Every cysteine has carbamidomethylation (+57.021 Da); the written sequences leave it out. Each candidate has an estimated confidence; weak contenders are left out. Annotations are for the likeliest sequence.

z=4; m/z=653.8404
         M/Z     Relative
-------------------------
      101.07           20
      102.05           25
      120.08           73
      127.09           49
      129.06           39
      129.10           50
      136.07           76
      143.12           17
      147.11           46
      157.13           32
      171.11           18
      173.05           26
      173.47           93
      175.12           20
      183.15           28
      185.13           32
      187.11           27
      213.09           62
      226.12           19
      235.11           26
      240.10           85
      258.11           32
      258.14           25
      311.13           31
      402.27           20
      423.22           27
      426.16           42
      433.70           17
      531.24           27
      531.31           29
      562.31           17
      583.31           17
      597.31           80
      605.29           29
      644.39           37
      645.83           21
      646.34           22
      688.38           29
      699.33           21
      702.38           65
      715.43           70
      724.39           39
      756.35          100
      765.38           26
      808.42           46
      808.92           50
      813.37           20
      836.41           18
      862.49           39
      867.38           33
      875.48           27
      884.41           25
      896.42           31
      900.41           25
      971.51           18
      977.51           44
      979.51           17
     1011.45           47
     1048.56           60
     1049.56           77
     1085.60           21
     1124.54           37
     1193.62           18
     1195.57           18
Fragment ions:
y6 756.35
b11^2+ 597.31
imm F 120.08
b13^2+ 702.38
b15^2+ isotope 808.92
y1-H2O 129.10
y1 147.11
b15^2+ 808.42
y7-NH3 867.38
y10^2+ 605.29
b5 531.24
y3 423.22
y2-H2O 258.14
y7 884.41
imm E 102.05
y5 699.33
imm Q 101.07
b11 1193.62
y7-H2O^2+ 433.70
Sequence: GTKEDPIRPQAPLPDLQGFEFEK
Certainty: good, 90%
Modified residues: none
Elemental formula: C118H182N30O37
Monoisotopic mass: 2611.3282 Da
Error: +1.6 ppm
Intensity explained: 33%
Species: Labeo rohita
Observed mass: 2611.332 Da
Residues whose order the peaks leave open: G1-D5, P6-A11, P12-L13, P14-D15, F19-E20, F21-E22
Probably co-isolated: EQADFAIEALAK [z=2] - b2 258.11, y4 402.27, y5 531.31, y6 644.39, y7 715.43, y10 1048.56

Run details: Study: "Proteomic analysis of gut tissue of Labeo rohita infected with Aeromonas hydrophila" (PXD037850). The sample was taken from Labeo rohita. Conditions of this sample: material: intestine tissue; treatment: vehicle (PBS injection); time: 48 hours post infection. The proteins underwent trypsin digestion. Measured on Orbitrap Fusion (HCD).